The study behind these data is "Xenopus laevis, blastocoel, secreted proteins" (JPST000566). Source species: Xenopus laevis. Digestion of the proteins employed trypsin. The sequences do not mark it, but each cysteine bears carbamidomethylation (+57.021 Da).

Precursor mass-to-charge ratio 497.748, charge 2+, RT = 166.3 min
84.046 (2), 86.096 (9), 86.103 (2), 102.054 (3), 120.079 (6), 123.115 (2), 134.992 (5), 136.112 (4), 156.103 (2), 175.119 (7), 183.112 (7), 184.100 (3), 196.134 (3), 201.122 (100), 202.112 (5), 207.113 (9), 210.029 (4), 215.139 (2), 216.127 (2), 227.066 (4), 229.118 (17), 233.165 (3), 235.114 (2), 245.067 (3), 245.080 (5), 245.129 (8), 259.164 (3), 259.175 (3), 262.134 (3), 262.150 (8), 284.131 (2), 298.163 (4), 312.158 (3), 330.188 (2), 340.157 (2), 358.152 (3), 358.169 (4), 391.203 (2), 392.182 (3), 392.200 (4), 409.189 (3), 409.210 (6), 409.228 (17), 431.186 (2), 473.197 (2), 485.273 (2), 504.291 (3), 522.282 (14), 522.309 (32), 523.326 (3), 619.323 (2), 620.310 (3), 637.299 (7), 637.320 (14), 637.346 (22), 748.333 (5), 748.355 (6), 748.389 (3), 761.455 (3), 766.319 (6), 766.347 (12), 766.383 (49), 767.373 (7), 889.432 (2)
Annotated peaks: 175.119 is y1 +R; 262.150 is y2 +S; 409.228 is y3 +F; 522.309 is y4 +L; 637.320 is y5 +D; 766.383 is y6 +E; 229.118 is b2 +DL; 358.169 is b3 +E; 473.197 is b4 +D; 245.129 is y2-17; 391.203 is y3-18; 392.200 is y3-17; 504.291 is y4-18; 619.323 is y5-18; 620.310 is y5-17; 748.355 is y6-18; 340.157 is b3-18; 201.122 is a2; 207.113 is int(FS-28); 227.066 is int(ED-18); 235.114 is int(FS); 245.080 is int(ED); 84.046 is imm E-18; 86.096 is imm L/I; 102.054 is imm E; 120.079 is imm F; 767.373 is y6+i
Candidate sequences: {"DLEDLFSR": "confident"}
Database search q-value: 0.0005
Protein match: EF-hand calcium binding domain 14 S homeolog isoform X1 (efcab14.S, A0A1L8GG31)
Taxon: Xenopus laevis
Precursor neutral mass: 993.481 Da